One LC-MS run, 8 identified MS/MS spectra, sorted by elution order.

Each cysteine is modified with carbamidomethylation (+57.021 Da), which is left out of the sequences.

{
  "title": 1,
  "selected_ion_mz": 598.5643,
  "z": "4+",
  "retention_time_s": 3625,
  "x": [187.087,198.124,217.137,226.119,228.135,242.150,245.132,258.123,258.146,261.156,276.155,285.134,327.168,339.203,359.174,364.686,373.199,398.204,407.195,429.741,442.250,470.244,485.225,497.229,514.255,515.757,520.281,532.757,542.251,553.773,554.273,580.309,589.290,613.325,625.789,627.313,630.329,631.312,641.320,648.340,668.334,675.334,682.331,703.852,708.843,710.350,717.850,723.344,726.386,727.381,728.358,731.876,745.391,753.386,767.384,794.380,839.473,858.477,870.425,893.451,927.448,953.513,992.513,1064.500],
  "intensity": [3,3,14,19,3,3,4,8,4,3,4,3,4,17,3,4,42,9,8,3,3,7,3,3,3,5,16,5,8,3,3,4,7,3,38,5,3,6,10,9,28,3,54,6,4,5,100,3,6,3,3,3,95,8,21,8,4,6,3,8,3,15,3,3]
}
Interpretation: AWFHVSAAGHEGLAVLPQLMEK [firm]
Formula: C110H167N29O29S | Monoisotopic mass: 2390.2205 Da | Mass error: +3.2 ppm | Bond coverage: 16 of 21 | Source protein: Branched-chain alpha-keto acid dehydrogenase (GPY51_15780, A0A6L9JUI7)
Fragment assignments:
276.155	y(2) +EK
407.195	y(3) +M
520.281	y(4) +L
648.340	y(5) +Q
745.391	y(6) +P
373.199	y(6)²⁺
858.477	y(7) +L
429.741	y(7)²⁺
258.123	b(2) +AW
542.251	b(4) +FH
641.320	b(5) +V
728.358	b(6) +S
870.425	b(8) +AA
927.448	b(9) +G
1064.500	b(10) +H
532.757	b(10)²⁺
625.789	b(12)²⁺ +EG
682.331	b(13)²⁺ +L
717.850	b(14)²⁺ +A
767.384	b(15)²⁺ +V
258.146	y(2)-H2O
630.329	y(5)-H2O
631.312	y(5)-NH3
727.381	y(6)-H2O
708.843	b(14)-H2O²⁺
514.255	a(4)
613.325	a(5)
198.124	internal PQ-CO
217.137	internal LM-CO
226.119	internal PQ
242.150	internal QL
245.132	internal LM
285.134	internal FH
339.203	internal LPQ
470.244	internal PQLM

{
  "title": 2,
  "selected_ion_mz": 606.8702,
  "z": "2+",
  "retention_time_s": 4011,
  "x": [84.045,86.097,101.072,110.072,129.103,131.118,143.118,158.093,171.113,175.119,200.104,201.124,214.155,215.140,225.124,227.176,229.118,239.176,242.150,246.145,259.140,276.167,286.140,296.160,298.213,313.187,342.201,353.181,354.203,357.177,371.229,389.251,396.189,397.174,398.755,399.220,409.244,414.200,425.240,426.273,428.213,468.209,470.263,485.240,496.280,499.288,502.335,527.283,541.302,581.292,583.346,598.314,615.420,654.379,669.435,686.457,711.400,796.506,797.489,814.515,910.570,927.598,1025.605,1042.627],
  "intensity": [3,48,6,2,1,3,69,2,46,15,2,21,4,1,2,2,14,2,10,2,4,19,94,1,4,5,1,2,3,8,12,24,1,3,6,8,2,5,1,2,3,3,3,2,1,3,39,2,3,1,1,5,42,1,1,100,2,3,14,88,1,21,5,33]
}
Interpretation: GLDLQALLITR [firm]
Formula: C54H97N15O16 | Monoisotopic mass: 1211.7238 Da | Mass error: +1.7 ppm | Bond coverage: 9 of 10 | Source protein: Bifunctional protein HldE (hldE, Q7N0C3)
Fragment assignments:
175.119	y(1) +R
276.167	y(2) +T
389.251	y(3) +I
502.335	y(4) +L
615.420	y(5) +L
686.457	y(6) +A
814.515	y(7) +Q
927.598	y(8) +L
1042.627	y(9) +D
171.113	b(2) +GL
286.140	b(3) +D
399.220	b(4) +L
527.283	b(5) +Q
598.314	b(6) +A
711.400	b(7) +L
158.093	y(1)-NH3
259.140	y(2)-NH3
669.435	y(6)-NH3
796.506	y(7)-H2O
797.489	y(7)-NH3
398.755	y(7)-H2O²⁺
910.570	y(8)-NH3
1025.605	y(9)-NH3
581.292	b(6)-NH3
143.118	a(2)
371.229	a(4)
499.288	a(5)
200.104	internal QA
201.124	internal LD-CO
214.155	internal LQ-CO
215.140	internal IT
227.176	internal LL
229.118	internal LD
242.150	internal LQ
298.213	internal ALL
313.187	internal LQA
342.201	internal LDL
357.177	internal DLQ
426.273	internal LQAL
428.213	internal DLQA
470.263	internal LDLQ
84.045	imm(Q-NH3)
86.097	imm(L/I)
101.072	imm(Q)

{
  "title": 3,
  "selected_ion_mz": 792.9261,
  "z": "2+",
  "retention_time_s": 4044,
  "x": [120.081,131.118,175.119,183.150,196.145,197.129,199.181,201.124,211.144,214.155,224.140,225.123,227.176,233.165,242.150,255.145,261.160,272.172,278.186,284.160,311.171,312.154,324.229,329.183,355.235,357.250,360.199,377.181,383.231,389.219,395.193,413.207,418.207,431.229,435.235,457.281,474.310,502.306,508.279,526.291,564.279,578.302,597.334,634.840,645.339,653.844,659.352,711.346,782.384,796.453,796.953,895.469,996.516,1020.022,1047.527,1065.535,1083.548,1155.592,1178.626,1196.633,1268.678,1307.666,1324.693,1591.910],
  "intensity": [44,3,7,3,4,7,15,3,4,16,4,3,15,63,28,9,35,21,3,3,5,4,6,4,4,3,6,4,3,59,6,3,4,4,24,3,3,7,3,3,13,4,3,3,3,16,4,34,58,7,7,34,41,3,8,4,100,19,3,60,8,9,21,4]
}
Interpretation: FLQLSTLAFEYPR [firm]
Formula: C76H113N17O20 | Monoisotopic mass: 1583.8348 Da | Mass error: +1.8 ppm | Bond coverage: 11 of 12
Fragment assignments:
175.119	y(1) +R
272.172	y(2) +P
435.235	y(3) +Y
564.279	y(4) +E
711.346	y(5) +F
782.384	y(6) +A
895.469	y(7) +L
996.516	y(8) +T
1083.548	y(9) +S
1196.633	y(10) +L
1324.693	y(11) +Q
261.160	b(2) +FL
389.219	b(3) +Q
502.306	b(4) +L
255.145	y(2)-NH3
418.207	y(3)-NH3
1065.535	y(9)-H2O
1178.626	y(10)-H2O
1307.666	y(11)-NH3
653.844	y(11)-H2O²⁺
233.165	a(2)
474.310	a(4)
201.124	internal LS
214.155	internal LQ-CO
242.150	internal LQ
311.171	internal QLS-H2O
329.183	internal QLS
355.235	internal LQL
120.081	imm(F)
Another precursor seems to contribute: LLISEACPLILPYHVALDNAR, 3+, precursor 793.44. Ions: b(2) 227.176, y(3) 360.199, y(6) 659.352, y(10) 1155.592, y(11) 1268.678, y(14) 1591.910

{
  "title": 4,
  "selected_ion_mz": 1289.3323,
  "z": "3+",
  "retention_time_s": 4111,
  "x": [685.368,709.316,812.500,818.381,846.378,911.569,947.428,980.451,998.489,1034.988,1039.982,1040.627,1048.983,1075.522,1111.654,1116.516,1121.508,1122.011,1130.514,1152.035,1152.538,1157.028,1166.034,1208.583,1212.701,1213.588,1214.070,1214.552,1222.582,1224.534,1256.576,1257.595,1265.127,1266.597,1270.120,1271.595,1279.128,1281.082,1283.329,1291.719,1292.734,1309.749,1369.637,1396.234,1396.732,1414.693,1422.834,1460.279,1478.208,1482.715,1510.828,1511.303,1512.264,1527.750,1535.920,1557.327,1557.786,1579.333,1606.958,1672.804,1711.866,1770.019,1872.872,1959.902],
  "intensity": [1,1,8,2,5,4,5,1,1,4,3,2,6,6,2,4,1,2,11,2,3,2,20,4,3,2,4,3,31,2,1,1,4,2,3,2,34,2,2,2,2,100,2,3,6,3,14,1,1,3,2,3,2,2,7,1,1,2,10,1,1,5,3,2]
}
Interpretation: FGEDLFHTKPLEEEAESHYALIPTAEVPITNLVR [firm]
Formula: C176H269N43O55 | Monoisotopic mass: 3864.9574 Da | Mass error: +4.6 ppm | Bond coverage: 16 of 33 | Source protein: Serine--tRNA ligase (serS, Q7N6E7)
Fragment assignments:
812.500	y(7)
911.569	y(8) +V
1111.654	y(10) +AE
1212.701	y(11) +T
1309.749	y(12) +P
1422.834	y(13) +I
1535.920	y(14) +L
1606.958	y(15) +A
1770.019	y(16) +Y
1396.234	y(25)²⁺
1460.279	y(26)²⁺ +K
1579.333	y(28)²⁺ +HT
709.316	b(6)
846.378	b(7) +H
947.428	b(8) +T
1075.522	b(9) +K
1414.693	b(12) +PLE
1872.872	b(16)
1959.902	b(17) +S
980.451	b(17)²⁺
1048.983	b(18)²⁺ +H
1130.514	b(19)²⁺ +Y
1166.034	b(20)²⁺ +A
1222.582	b(21)²⁺ +L
1279.128	b(22)²⁺ +I
1478.208	b(26)²⁺
1527.750	b(27)²⁺ +V
1292.734	y(12)-NH3
1039.982	b(18)-H2O²⁺
1121.508	b(19)-H2O²⁺
1122.011	b(19)-NH3²⁺
1157.028	b(20)-H2O²⁺
1214.070	b(21)-NH3²⁺
1270.120	b(22)-H2O²⁺
818.381	a(7)
1283.329	precursor-H2O³⁺
1214.552	b(21)-NH3²⁺ M+1
1396.732	y(25)²⁺ M+1

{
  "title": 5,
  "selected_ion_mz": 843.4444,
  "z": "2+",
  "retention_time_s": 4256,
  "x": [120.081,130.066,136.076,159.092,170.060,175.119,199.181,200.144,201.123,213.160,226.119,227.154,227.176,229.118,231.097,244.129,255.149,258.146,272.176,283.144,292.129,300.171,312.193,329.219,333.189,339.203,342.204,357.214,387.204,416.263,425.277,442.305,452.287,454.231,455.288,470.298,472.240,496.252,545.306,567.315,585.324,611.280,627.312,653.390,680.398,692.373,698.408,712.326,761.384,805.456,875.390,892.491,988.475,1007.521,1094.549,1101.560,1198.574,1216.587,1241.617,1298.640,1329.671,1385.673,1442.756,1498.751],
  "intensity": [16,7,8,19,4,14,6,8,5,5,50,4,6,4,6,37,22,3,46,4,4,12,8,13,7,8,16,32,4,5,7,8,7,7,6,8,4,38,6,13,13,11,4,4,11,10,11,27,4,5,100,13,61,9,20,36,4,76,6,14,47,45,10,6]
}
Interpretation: GSVLLDLIYTDYGTR [firm]
Formula: C76H120N18O25 | Monoisotopic mass: 1684.8672 Da | Mass error: +4.2 ppm | Bond coverage: 11 of 14 | Source protein: Nucleotidyltransferase (GPY51_03665, A0A6L9JG28)
Fragment assignments:
175.119	y(1) +R
333.189	y(3) +GT
496.252	y(4) +Y
611.280	y(5) +D
712.326	y(6) +T
875.390	y(7) +Y
988.475	y(8) +I
1101.560	y(9) +L
1216.587	y(10) +D
1329.671	y(11) +L
1442.756	y(12) +L
244.129	b(3) +GSV
357.214	b(4) +L
470.298	b(5) +L
585.324	b(6) +D
698.408	b(7) +L
1198.574	y(10)-H2O
226.119	b(3)-H2O
339.203	b(4)-H2O
452.287	b(5)-H2O
567.315	b(6)-H2O
680.398	b(7)-H2O
329.219	a(4)
442.305	a(5)
199.181	internal LL-CO
201.123	internal LD-CO
213.160	internal VL
227.176	internal LL
229.118	internal LD
342.204	internal LLD
455.288	internal LLDL
136.076	imm(Y)

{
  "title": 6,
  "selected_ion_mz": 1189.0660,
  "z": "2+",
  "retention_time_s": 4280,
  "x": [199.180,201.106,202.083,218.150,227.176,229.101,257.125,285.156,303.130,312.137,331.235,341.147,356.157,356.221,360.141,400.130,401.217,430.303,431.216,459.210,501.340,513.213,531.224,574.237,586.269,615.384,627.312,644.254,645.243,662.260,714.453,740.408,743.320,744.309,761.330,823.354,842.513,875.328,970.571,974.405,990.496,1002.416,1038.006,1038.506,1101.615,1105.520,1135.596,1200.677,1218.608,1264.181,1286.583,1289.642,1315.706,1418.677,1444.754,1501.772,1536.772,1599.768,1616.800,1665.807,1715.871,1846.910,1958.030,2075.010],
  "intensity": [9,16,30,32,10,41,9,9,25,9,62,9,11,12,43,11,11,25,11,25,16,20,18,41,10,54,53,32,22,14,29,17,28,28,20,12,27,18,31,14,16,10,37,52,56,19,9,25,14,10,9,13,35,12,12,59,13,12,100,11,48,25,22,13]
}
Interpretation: SNTPMMVDGEDVMQQVNAVLAK [firm]
Formula: C98H165N27O35S3 | Monoisotopic mass: 2376.1124 Da | Mass error: +2.1 ppm | Bond coverage: 18 of 21 | Source protein: Glucose-6-phosphate isomerase (pgi, Q7MZB4)
Fragment assignments:
218.150	y(2) +AK
331.235	y(3) +L
430.303	y(4) +V
501.340	y(5) +A
615.384	y(6) +N
714.453	y(7) +V
842.513	y(8) +Q
970.571	y(9) +Q
1101.615	y(10) +M
1200.677	y(11) +V
1315.706	y(12) +D
1444.754	y(13) +E
1501.772	y(14) +G
1616.800	y(15) +D
1715.871	y(16) +V
1846.910	y(17) +M
2075.010	y(19) +PM
1038.006	y(19)²⁺
202.083	b(2) +SN
303.130	b(3) +T
531.224	b(5) +PM
662.260	b(6) +M
761.330	b(7) +V
1599.768	y(15)-NH3
513.213	b(5)-H2O
644.254	b(6)-H2O
645.243	b(6)-NH3
743.320	b(7)-H2O
744.309	b(7)-NH3
201.106	internal PM-CO
229.101	internal PM
257.125	internal QQ
285.156	internal VNA
360.141	internal PMM
459.210	internal PMMV
574.237	internal PMMVD
1038.506	y(19)²⁺ M+1

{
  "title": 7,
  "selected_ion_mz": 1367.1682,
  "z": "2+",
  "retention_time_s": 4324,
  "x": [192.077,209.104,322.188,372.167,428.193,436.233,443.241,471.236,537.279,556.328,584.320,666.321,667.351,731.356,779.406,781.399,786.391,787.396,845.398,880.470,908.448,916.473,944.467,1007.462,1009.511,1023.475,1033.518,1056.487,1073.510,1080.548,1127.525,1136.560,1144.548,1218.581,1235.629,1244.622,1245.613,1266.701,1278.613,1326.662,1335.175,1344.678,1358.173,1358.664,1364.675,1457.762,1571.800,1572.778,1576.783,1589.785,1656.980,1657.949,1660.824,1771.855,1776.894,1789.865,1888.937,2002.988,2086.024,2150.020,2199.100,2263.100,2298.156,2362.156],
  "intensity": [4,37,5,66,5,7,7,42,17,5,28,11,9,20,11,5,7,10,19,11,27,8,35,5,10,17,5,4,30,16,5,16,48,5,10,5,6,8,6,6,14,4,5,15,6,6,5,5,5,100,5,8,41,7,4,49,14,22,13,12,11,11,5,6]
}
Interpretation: AHYVLM[+15.9949]NVEAPQEVIDELETNFR [firm]
Formula: C120H185N31O40S | Monoisotopic mass: 2732.3116 Da | Mass error: +3.8 ppm | Bond coverage: 19 of 22 | Source protein: Small ribosomal subunit protein bS6 (rpsF, Q7MYU7)
Fragment assignments:
322.188	y(2) +FR
436.233	y(3) +N
537.279	y(4) +T
666.321	y(5) +E
779.406	y(6) +L
908.448	y(7) +E
1023.475	y(8) +D
1136.560	y(9) +I
1235.629	y(10) +V
1364.675	y(11) +E
1589.785	y(13) +PQ
1660.824	y(14) +A
1789.865	y(15) +E
1888.937	y(16) +V
2002.988	y(17) +N
2150.020	y(18) +M[+15.9949]
2263.100	y(19) +L
2362.156	y(20) +V
209.104	b(2) +AH
372.167	b(3) +Y
471.236	b(4) +V
584.320	b(5) +L
731.356	b(6) +M[+15.9949]
845.398	b(7) +N
944.467	b(8) +V
1073.510	b(9) +E
1144.548	b(10) +A
786.391	y(13)-H2O²⁺
1771.855	y(15)-H2O
2086.024	y(18)-CH4SO
2199.100	y(19)-CH4SO
2298.156	y(20)-CH4SO
667.351	b(6)-CH4SO
781.399	b(7)-CH4SO
880.470	b(8)-CH4SO
1009.511	b(9)-CH4SO
1056.487	b(9)-NH3
1080.548	b(10)-CH4SO
1127.525	b(10)-NH3
443.241	a(4)
556.328	a(5)
916.473	a(8)
1335.175	precursor-CH4SO²⁺
1358.664	precursor-NH3²⁺

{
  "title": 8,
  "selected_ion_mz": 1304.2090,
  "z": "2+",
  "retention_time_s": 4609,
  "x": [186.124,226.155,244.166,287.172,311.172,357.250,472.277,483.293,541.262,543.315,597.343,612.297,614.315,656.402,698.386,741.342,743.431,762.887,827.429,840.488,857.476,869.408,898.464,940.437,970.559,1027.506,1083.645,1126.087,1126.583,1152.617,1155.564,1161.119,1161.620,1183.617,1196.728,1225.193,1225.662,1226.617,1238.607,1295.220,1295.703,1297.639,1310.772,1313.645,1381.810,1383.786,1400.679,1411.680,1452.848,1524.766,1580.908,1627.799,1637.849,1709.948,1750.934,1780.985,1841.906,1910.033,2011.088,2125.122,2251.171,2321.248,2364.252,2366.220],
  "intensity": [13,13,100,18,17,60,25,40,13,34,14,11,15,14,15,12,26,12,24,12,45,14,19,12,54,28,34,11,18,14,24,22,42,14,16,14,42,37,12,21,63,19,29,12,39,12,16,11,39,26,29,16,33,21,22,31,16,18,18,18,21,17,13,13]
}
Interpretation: TGKPVNTEAEQAANLIINSLADLPK [firm]
Formula: C113H191N31O39 | Monoisotopic mass: 2606.3915 Da | Mass error: +4.6 ppm | Bond coverage: 20 of 24 | Source protein: D-glycero-beta-D-manno-heptose-1,7-bisphosphate 7-phosphatase (gmhB1, Q7N8M1)
Fragment assignments:
244.166	y(2) +PK
357.250	y(3) +L
472.277	y(4) +D
543.315	y(5) +A
656.402	y(6) +L
743.431	y(7) +S
857.476	y(8) +N
970.559	y(9) +I
1083.645	y(10) +I
1196.728	y(11) +L
1310.772	y(12) +N
1381.810	y(13) +A
1452.848	y(14) +A
1580.908	y(15) +Q
1709.948	y(16) +E
1780.985	y(17) +A
1910.033	y(18) +E
2011.088	y(19) +T
2125.122	y(20) +N
2321.248	y(22) +PV
1161.119	y(22)²⁺
287.172	b(3) +TGK
483.293	b(5) +PV
597.343	b(6) +N
698.386	b(7) +T
827.429	b(8) +E
898.464	b(9) +A
1027.506	b(10) +E
1155.564	b(11) +Q
1226.617	b(12) +A
1297.639	b(13) +A
1411.680	b(14) +N
1524.766	b(15) +L
762.887	b(15)²⁺
1637.849	b(16) +I
1750.934	b(17) +I
2251.171	b(22)
1126.087	b(22)²⁺
2364.252	b(23) +L
226.155	y(2)-H2O
1152.617	y(22)-NH3²⁺
1295.703	precursor-NH3²⁺
186.124	internal GK
311.172	internal PVN
541.262	internal PVNTE
612.297	internal PVNTEA
1126.583	b(22)²⁺ M+1
1161.620	y(22)²⁺ M+1

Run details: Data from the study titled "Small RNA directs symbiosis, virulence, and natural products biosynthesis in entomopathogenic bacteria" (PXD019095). The biological source of the sample is Photorhabdus laumondii. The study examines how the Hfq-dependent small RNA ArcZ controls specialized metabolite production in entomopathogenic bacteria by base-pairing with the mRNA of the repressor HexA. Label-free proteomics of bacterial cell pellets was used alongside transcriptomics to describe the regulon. Enzyme used for proteolysis: trypsin. The instrument was Q Exactive.